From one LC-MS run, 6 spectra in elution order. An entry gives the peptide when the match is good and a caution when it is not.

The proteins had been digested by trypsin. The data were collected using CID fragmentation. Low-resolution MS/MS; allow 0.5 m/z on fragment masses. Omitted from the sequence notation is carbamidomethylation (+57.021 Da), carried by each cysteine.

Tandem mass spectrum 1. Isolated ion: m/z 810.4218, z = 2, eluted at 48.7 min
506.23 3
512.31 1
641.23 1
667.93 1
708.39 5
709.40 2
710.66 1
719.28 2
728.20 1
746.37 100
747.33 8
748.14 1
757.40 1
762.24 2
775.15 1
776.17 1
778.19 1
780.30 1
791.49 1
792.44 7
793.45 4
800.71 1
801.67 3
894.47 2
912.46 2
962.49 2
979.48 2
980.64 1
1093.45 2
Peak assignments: y6 = 708.39 | b9 = 912.46 | y6 M+1 = 709.40
Shortlist:
1. DAVVQQGTLPVYSSR, highly likely, 90%
Theoretical neutral mass: 1618.8315 Da
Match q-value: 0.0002
Order not fixed by the main ion series: D1-L9, P10-R15

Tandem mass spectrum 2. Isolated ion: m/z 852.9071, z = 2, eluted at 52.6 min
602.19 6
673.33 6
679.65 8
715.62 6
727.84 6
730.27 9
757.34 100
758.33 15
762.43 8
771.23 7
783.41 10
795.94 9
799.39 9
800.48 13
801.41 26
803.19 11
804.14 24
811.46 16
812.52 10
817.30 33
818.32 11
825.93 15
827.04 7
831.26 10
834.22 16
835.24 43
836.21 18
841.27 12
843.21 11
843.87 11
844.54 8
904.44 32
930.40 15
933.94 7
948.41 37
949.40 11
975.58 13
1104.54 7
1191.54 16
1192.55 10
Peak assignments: y7 = 757.34 | y8 +F = 904.44 | y9 +A = 975.58 | y10 +E = 1104.54 | y11 +S = 1191.54 | b7 = 730.27 | b8 +A = 801.41 | b9 +F = 948.41 | b8-H2O = 783.41 | b9-H2O = 930.40 | p-H2O²⁺ = 843.87 | y7 M+1 = 758.33 | b9 M+1 = 949.40 | y11 M+1 = 1192.55
Shortlist:
1. IADDVSEAFPGNDNLK, highly likely, 90%
Theoretical neutral mass: 1703.8002 Da
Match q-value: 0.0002
Order not fixed by the main ion series: I1-V5, P10-K16

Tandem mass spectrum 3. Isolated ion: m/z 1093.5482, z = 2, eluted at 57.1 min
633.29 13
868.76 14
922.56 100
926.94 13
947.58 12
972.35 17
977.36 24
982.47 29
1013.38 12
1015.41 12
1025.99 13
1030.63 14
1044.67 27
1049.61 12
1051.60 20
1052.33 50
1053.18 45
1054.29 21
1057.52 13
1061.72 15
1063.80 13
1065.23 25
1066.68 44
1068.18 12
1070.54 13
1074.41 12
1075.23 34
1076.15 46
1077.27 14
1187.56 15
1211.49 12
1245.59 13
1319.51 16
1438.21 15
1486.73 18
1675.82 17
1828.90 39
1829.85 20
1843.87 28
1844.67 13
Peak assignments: y5 = 633.29 | y10 = 1319.51 | y13 +LDK = 1675.82 | y15 +PA = 1843.87 | y15²⁺ = 922.56 | y17²⁺ +SV = 1015.41 | y18²⁺ +V = 1065.23 | b10 = 982.47 | b16 = 1828.90 | y9-NH3 = 1187.56 | b16 M+1 = 1829.85 | y15 M+1 = 1844.67
Shortlist:
1. GVSVPALDKDQQWEFQPNK, almost certain, 99%
Theoretical neutral mass: 2185.0804 Da
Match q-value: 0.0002
Order not fixed by the main ion series: S3-V4, P5-A6, L7-K9, Q11-E14, F15-Q16, P17-K19

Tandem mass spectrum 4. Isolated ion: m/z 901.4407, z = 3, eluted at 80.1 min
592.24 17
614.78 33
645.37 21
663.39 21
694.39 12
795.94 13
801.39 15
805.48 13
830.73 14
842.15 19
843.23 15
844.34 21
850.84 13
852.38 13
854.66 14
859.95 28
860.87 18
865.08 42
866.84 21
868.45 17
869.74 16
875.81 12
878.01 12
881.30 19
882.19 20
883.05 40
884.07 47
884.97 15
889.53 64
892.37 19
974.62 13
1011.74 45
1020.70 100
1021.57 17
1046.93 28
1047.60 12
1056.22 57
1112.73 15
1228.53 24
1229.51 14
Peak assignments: y11 = 1228.53 | y11²⁺ = 614.78 | y16²⁺ = 865.08 | y19²⁺ +PTL = 1020.70 | y20²⁺ +A = 1056.22 | y21²⁺ +L = 1112.73 | b5 = 592.24 | b6 +A = 663.39 | b9 +PTL = 974.62 | b6-H2O = 645.37 | y11 M+1 = 1229.51
Shortlist:
1. FTMVLAPTLNLDGTPDTGYYTQAGR, about even, 60%
2. something unlisted, about even, 40%

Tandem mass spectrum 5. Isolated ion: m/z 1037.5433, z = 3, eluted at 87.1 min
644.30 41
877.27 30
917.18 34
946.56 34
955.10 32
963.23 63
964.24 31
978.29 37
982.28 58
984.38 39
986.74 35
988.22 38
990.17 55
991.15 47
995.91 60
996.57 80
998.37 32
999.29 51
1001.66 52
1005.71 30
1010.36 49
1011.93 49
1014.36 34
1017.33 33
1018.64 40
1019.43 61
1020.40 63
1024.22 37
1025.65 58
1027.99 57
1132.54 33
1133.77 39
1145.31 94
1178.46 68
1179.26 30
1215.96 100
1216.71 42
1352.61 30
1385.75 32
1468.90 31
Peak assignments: y6 = 644.30 | y13 = 1352.61 | y19²⁺ = 990.17 | b9 = 1018.64 | b10 +N = 1132.54 | b13 +PGV = 1385.75 | b28²⁺ = 1468.90
Shortlist:
1. LDVVELVIHNPGVEEDPACGPLIDAVAIR, highly likely, 90%
Theoretical neutral mass: 3109.6118 Da
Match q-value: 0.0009
Order not fixed by the main ion series: L1-H9, P11-V13, E14-D16, P17-I23, D24-I28

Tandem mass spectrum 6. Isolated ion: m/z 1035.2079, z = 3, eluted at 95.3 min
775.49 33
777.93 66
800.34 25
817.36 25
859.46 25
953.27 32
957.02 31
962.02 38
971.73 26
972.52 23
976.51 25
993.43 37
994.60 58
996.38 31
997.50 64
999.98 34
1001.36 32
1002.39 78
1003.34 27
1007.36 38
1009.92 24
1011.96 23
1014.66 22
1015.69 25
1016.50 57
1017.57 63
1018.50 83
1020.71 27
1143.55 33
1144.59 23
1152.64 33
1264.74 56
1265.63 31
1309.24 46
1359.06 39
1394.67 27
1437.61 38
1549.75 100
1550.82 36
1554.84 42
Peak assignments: y8 = 800.34 | y10 +DV = 1014.66 | y11 +E = 1143.55 | y16 = 1554.84 | y16²⁺ = 777.93 | b12 = 1264.74 | b15 +GDI = 1549.75 | b15²⁺ = 775.49 | b17²⁺ +PA = 859.46 | b23²⁺ = 1152.64 | b26²⁺ +ELA = 1309.24 | b27²⁺ +V = 1359.06 | b28²⁺ +A = 1394.67 | y11 M+1 = 1144.59 | b12 M+1 = 1265.63 | b15 M+1 = 1550.82
Shortlist:
1. IPVINPATEDTIGDIPAATAEDVELAVAAAR, about even, 60%
2. something unlisted, about even, 40%